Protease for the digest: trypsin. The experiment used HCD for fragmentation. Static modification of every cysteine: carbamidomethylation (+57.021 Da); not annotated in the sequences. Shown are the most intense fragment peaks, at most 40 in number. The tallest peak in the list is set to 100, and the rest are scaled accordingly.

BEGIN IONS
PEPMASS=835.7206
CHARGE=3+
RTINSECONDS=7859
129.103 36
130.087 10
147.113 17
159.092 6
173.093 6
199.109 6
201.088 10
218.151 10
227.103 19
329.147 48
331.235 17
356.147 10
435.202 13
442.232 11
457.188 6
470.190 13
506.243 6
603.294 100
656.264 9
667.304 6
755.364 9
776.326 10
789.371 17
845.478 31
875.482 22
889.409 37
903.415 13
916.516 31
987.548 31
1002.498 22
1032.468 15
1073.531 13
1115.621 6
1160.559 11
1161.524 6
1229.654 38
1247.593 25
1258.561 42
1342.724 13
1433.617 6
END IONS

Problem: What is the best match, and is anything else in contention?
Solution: KSPSECSLIASSPEENWPACQK
Confidence: confident, 99%

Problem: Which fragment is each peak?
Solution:
- 147.113: y1 +K
- 435.202: y3 +CQ
- 506.243: y4 +A
- 603.294: y5 +P
- 789.371: y6 +W
- 903.415: y7 +N
- 1032.468: y8 +E
- 1258.561: y10 +PE
- 776.326: b7
- 889.409: b8 +L
- 1002.498: b9 +I
- 1073.531: b10 +A
- 1160.559: b11 +S
- 1247.593: b12 +S
- 129.103: y1-H2O
- 130.087: y1-NH3
- 199.109: b2-NH3
- 227.103: PE internal
- 356.147: PEE internal
- 457.188: PACQ internal
- 470.190: PEEN internal
- 159.092: imm. W